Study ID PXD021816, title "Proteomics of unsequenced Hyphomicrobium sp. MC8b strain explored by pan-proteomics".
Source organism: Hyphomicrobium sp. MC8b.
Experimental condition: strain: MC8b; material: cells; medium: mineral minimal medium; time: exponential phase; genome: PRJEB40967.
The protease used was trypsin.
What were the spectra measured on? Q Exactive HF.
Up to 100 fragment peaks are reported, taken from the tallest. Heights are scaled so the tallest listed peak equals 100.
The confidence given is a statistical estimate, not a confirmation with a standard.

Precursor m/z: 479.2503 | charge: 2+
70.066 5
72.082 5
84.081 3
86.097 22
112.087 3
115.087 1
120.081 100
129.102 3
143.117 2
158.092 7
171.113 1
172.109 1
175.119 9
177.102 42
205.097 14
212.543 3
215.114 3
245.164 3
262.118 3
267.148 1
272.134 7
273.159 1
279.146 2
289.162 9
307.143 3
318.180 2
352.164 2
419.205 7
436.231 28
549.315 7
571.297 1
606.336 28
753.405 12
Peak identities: 175.119 = y1 +R, 289.162 = y3 +GG, 436.231 = y4 +F, 549.315 = y5 +I, 606.336 = y6 +G, 753.405 = y7 +F, 205.097 = b2 +GF, 352.164 = b3 +F, 158.092 = y1-NH3, 215.114 = y2-NH3, 272.134 = y3-NH3, 419.205 = y4-NH3, 177.102 = a2, 143.117 = int. GI-CO, 171.113 = int. GI, 262.118 = int. FGG, 318.180 = int. FGI, 86.097 = imm L/I, 112.087 = imm R-NH3, 120.081 = imm F
Sequences that fit:
  GFFGIFGGR (99%)
Theoretical neutral mass: 956.4868 Da
Cleavages seen: 6 of 8
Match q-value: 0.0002
Order not fixed by the main ion series: G1-F2